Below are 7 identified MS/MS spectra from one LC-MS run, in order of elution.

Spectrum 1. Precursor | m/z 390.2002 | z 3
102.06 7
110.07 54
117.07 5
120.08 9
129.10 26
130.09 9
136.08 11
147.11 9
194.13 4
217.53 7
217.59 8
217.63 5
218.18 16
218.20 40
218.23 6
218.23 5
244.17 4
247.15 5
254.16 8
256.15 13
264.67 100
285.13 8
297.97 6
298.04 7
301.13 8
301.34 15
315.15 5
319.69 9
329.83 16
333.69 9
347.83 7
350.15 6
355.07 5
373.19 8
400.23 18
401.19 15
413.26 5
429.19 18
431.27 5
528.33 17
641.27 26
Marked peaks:
| m/z | ion |
|---|---|
| 147.11 | y1 +K |
| 431.27 | y3 +RQ |
| 528.33 | y4 +P |
| 264.67 | y4++ |
| 429.19 | b4 |
| 641.27 | b6 +PD |
| 129.10 | y1-H2O |
| 130.09 | y1-NH3 |
| 256.15 | y4-NH3++ |
| 117.07 | a2 |
| 401.19 | a4 |
| 254.16 | internal PR |
| 285.13 | internal FH |
| 350.15 | internal HPD |
| 110.07 | Imm-H |
| 120.08 | Imm-F |
Peptide matches:
* SGFHPDPRQK (90%)
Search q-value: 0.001; Organism: Mus musculus

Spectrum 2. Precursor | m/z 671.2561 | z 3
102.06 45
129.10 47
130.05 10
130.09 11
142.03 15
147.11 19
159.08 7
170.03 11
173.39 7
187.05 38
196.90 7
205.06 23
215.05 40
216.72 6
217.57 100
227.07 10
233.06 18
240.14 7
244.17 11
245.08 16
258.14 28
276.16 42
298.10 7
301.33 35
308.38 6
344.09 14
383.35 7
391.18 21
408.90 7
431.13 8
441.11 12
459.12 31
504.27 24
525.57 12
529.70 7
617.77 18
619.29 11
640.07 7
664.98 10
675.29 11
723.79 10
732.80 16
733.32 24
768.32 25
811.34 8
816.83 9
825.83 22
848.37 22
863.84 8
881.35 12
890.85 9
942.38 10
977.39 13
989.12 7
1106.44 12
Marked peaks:
| m/z | ion |
|---|---|
| 147.11 | y1 +K |
| 276.16 | y2 +E |
| 391.18 | y3 +D |
| 504.27 | y4 +I |
| 619.29 | y5 +D |
| 848.37 | y7 +DN |
| 1106.44 | y9 +EE |
| 617.77 | y10++ +K |
| 675.29 | y11++ +D |
| 732.80 | y12++ +D |
| 768.32 | y13++ +A |
| 825.83 | y14++ +D |
| 233.06 | b2 +EC |
| 129.10 | y1-H2O |
| 130.09 | y1-NH3 |
| 258.14 | y2-H2O |
| 723.79 | y12-H2O++ |
| 816.83 | y14-H2O++ |
| 881.35 | y15-H2O++ |
| 215.05 | b2-H2O |
| 344.09 | b3-H2O |
| 459.12 | b4-H2O |
| 102.06 | a1 |
| 205.06 | a2 |
| 227.07 | internal ED-H2O |
| 245.08 | internal ED |
Peptide matches:
* ECEDADDKEEDNDIDEK (99%)
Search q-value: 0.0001; Organism: Mus musculus

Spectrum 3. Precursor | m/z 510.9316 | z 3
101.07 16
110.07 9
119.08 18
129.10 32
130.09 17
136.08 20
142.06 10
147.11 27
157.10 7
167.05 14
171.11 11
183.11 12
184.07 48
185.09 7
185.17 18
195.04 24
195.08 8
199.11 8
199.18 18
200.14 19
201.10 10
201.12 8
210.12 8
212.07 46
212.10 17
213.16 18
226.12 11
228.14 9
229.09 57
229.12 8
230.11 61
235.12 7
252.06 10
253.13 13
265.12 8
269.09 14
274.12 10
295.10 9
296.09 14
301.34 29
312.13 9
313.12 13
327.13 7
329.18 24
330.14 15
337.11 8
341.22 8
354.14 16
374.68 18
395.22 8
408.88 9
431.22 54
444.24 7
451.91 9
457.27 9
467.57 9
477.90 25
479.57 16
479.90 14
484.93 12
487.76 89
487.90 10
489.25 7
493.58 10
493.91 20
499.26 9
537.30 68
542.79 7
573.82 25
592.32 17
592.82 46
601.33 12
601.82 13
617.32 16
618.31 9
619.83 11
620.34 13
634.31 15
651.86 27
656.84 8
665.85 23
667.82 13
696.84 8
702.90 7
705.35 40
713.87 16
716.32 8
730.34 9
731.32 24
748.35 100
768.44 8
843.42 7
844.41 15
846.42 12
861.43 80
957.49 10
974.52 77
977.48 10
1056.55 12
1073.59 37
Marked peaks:
| m/z | ion |
|---|---|
| 147.11 | y1 +K |
| 634.31 | y5 |
| 748.35 | y6 +N |
| 374.68 | y6++ |
| 861.43 | y7 +I |
| 431.22 | y7++ |
| 974.52 | y8 +L |
| 487.76 | y8++ |
| 1073.59 | y9 +V |
| 537.30 | y9++ |
| 601.33 | y10++ +Q |
| 651.86 | y11++ +T |
| 229.09 | b2 +NN |
| 330.14 | b3 +T |
| 129.10 | y1-H2O |
| 130.09 | y1-NH3 |
| 731.32 | y6-NH3 |
| 844.41 | y7-NH3 |
| 957.49 | y8-NH3 |
| 1056.55 | y9-NH3 |
| 592.82 | y10-NH3++ |
| 212.07 | b2-NH3 |
| 312.13 | b3-H2O |
| 313.12 | b3-NH3 |
| 201.10 | a2 |
| 185.17 | internal VL-CO |
| 200.14 | internal QV-CO |
| 212.10 | internal TQ-H2O |
| 213.16 | internal VL |
| 228.14 | internal QV |
| 230.11 | internal TQ |
| 329.18 | internal TQV |
| 341.22 | internal QVL |
| 101.07 | Imm-Q |
Peptide matches:
* NNTQVLINCRNNK (99%)
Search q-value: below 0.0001; Organism: Mus musculus

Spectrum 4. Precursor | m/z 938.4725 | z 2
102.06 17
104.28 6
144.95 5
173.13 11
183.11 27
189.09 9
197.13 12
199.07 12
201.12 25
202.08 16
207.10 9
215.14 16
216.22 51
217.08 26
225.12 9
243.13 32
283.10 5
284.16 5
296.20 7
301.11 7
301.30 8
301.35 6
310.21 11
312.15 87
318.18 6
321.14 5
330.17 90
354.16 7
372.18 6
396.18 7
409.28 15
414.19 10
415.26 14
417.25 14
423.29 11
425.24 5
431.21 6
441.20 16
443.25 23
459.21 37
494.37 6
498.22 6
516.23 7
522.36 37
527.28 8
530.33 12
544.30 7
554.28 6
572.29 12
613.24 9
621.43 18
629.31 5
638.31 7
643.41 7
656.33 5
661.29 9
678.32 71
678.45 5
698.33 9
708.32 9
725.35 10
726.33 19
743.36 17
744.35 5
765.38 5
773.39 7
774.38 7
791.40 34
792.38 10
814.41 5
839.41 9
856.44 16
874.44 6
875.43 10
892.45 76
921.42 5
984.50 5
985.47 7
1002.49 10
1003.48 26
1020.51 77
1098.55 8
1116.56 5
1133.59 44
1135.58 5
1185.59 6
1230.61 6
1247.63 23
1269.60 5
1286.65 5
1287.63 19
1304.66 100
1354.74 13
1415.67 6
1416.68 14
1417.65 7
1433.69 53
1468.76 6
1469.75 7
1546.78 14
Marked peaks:
| m/z | ion |
|---|---|
| 207.10 | y2 +ST |
| 321.14 | y3 +N |
| 678.32 | y6 +RNS |
| 791.40 | y7 +L |
| 892.45 | y8 +T |
| 1020.51 | y9 +Q |
| 1133.59 | y10 +L |
| 1247.63 | y11 +N |
| 1304.66 | y12 +G |
| 1433.69 | y13 +E |
| 1546.78 | y14 +L |
| 201.12 | b2 +IS |
| 330.17 | b3 +E |
| 443.25 | b4 +L |
| 572.29 | b5 +E |
| 629.31 | b6 +G |
| 743.36 | b7 +N |
| 856.44 | b8 +L |
| 984.50 | b9 +Q |
| 1354.74 | b12 +TLR |
| 102.06 | y1-H2O |
| 189.09 | y2-H2O |
| 661.29 | y6-NH3 |
| 773.39 | y7-H2O |
| 774.38 | y7-NH3 |
| 874.44 | y8-H2O |
| 875.43 | y8-NH3 |
| 1002.49 | y9-H2O |
| 1003.48 | y9-NH3 |
| 1116.56 | y10-NH3 |
| 1230.61 | y11-NH3 |
| 1286.65 | y12-H2O |
| 1287.63 | y12-NH3 |
| 1416.68 | y13-NH3 |
| 765.38 | y14-NH3++ |
| 183.11 | b2-H2O |
| 312.15 | b3-H2O |
| 425.24 | b4-H2O |
| 554.28 | b5-H2O |
| 725.35 | b7-H2O |
| 726.33 | b7-NH3 |
| 839.41 | b8-NH3 |
| 173.13 | a2 |
| 415.26 | a4 |
| 544.30 | a5 |
| 197.13 | internal TL-H2O |
| 199.07 | internal SE-H2O |
| 202.08 | internal NS |
| 215.14 | internal TL |
| 217.08 | internal SE |
| 225.12 | internal EL-H2O |
| 243.13 | internal EL |
| 283.10 | internal EGN-H2O |
| 301.11 | internal EGN |
| 354.16 | internal ELE-H2O |
| 372.18 | internal ELE |
| 459.21 | internal SELE |
Peptide matches:
* ISELEGNLQTLRNSNST (99%)
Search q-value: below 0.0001; Organism: Mus musculus

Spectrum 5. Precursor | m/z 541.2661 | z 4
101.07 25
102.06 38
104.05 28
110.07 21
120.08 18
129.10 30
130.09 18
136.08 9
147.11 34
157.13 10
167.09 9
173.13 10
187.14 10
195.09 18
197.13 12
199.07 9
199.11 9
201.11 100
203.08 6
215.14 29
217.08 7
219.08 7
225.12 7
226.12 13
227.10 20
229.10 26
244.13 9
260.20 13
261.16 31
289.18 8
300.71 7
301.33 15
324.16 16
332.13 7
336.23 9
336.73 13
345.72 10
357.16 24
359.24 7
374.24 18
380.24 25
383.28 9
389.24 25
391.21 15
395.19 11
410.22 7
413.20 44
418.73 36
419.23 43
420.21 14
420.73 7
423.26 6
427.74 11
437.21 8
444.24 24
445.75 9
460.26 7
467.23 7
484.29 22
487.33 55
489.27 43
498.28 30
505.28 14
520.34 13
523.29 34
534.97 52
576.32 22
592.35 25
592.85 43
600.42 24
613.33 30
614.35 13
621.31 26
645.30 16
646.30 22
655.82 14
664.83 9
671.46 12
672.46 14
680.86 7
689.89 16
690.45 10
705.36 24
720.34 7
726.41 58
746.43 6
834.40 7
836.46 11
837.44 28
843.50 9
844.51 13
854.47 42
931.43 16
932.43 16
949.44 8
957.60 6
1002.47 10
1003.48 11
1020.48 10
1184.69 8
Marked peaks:
| m/z | ion |
|---|---|
| 147.11 | y1 +K |
| 261.16 | y2 +N |
| 374.24 | y3 +I |
| 505.28 | y4 +M |
| 576.32 | y5 +A |
| 705.36 | y6 +E |
| 834.40 | y7 +E |
| 1003.48 | y18++ |
| 383.28 | b3 +RLI |
| 520.34 | b4 +H |
| 289.18 | b5++ +G |
| 690.45 | b6 +L |
| 345.72 | b6++ |
| 389.24 | b7++ +S |
| 498.28 | b9++ +MS |
| 621.31 | b11++ +MD |
| 664.83 | b12++ +S |
| 129.10 | y1-H2O |
| 130.09 | y1-NH3 |
| 244.13 | y2-NH3 |
| 380.24 | b7-H2O++ |
| 445.75 | b8-H2O++ |
| 489.27 | b9-H2O++ |
| 655.82 | b12-H2O++ |
| 720.34 | b13-H2O++ |
| 332.13 | internal EAM |
| 102.06 | Imm-E |
| 104.05 | Imm-M |
| 110.07 | Imm-H |
Peptide matches:
* RLIHGLSMSMDSEEAMINK (99%)
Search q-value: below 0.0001; Organism: Mus musculus
Probable co-eluting peptide: ELGHPEIGDAIARLK (3+), giving y2 260.20, b4 437.21, y4 487.33, y5 600.42, y6 671.46, y8 843.50

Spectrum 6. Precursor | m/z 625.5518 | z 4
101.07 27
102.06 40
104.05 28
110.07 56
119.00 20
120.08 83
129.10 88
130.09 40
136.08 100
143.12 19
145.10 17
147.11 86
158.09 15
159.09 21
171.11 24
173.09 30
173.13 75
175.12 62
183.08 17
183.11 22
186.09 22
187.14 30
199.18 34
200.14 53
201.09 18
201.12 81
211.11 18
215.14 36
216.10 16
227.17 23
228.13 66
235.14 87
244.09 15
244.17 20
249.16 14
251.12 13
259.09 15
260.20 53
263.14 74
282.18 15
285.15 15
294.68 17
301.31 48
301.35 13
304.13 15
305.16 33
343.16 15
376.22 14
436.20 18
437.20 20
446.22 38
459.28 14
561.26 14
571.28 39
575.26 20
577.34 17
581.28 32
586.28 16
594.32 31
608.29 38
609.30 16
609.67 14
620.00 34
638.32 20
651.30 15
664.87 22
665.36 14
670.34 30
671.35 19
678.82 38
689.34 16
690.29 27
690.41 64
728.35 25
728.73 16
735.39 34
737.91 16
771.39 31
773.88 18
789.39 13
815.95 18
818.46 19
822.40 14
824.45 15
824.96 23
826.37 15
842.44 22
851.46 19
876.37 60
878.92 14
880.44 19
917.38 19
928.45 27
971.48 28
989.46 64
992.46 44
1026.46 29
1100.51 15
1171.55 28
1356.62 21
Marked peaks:
| m/z | ion |
|---|---|
| 147.11 | y1 +K |
| 571.28 | y5 |
| 670.34 | y6 +V |
| 771.39 | y7 +T |
| 842.44 | y8 +A |
| 971.48 | y9 +E |
| 1100.51 | y10 +E |
| 1171.55 | y11 +A |
| 586.28 | y11++ |
| 1356.62 | y13 +GQ |
| 678.82 | y13++ |
| 728.35 | y14++ +V |
| 878.92 | y17++ +EAT |
| 201.12 | b2 +VT |
| 129.10 | y1-H2O |
| 130.09 | y1-NH3 |
| 183.11 | b2-H2O |
| 282.18 | b3-H2O |
| 1026.46 | b10-H2O |
| 173.13 | a2 |
| 285.15 | internal VGQ |
| 343.16 | internal VDQ |
| 101.07 | Imm-Q |
| 102.06 | Imm-E |
| 110.07 | Imm-H |
Peptide matches:
* VTVDQAEEATVGQAEEATVGHTEK (90%)
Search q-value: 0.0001; Organism: Mus musculus

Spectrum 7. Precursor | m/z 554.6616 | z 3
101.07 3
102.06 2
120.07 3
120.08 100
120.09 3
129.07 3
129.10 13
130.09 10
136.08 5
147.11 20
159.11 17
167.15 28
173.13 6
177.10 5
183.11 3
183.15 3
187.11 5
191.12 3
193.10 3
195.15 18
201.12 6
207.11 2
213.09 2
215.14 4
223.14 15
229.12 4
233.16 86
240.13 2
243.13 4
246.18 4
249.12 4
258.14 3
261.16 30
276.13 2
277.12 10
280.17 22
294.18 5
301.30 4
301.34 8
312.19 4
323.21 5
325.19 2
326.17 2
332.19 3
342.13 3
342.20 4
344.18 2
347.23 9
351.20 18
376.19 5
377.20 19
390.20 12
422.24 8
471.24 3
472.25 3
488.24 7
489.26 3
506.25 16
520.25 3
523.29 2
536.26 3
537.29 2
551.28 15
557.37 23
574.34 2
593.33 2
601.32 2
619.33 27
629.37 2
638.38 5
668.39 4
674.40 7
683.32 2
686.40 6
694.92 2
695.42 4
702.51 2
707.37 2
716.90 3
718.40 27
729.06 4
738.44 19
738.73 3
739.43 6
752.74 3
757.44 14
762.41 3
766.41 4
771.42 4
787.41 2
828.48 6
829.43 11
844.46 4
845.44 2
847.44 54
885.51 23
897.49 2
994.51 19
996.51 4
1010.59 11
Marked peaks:
| m/z | ion |
|---|---|
| 147.11 | y1 +K |
| 574.34 | y9++ |
| 638.38 | y10++ +Q |
| 694.92 | y11++ +I |
| 738.44 | y12++ +S |
| 187.11 | b2 +SV |
| 129.10 | y1-H2O |
| 130.09 | y1-NH3 |
| 629.37 | y10-H2O++ |
| 686.40 | y11-NH3++ |
| 159.11 | a2 |
| 101.07 | Imm-Q |
| 102.06 | Imm-E |
| 136.08 | Imm-Y |
Peptide matches:
* SVSIQYLEAVRRLK (90%)
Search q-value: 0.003; Organism: Mus musculus
Probable co-eluting peptide: LFEVIETEK (2+), giving b2 261.16, y3 377.20, b3 390.20, y4 506.25, y5 619.33, y6 718.40, y7 847.44, y8 994.51

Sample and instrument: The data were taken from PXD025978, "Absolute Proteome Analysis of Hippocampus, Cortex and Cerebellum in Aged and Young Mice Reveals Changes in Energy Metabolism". The sample material stems from Mus musculus. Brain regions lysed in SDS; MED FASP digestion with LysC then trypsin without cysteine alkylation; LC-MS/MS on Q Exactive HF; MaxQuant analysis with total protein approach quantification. Sample details: strain: C57BL/10J; extract: SDS lysate, MED FASP LysC and trypsin digest. Protease: trypsin. The instrument in this experiment was Q Exactive HF; ions were fragmented by HCD.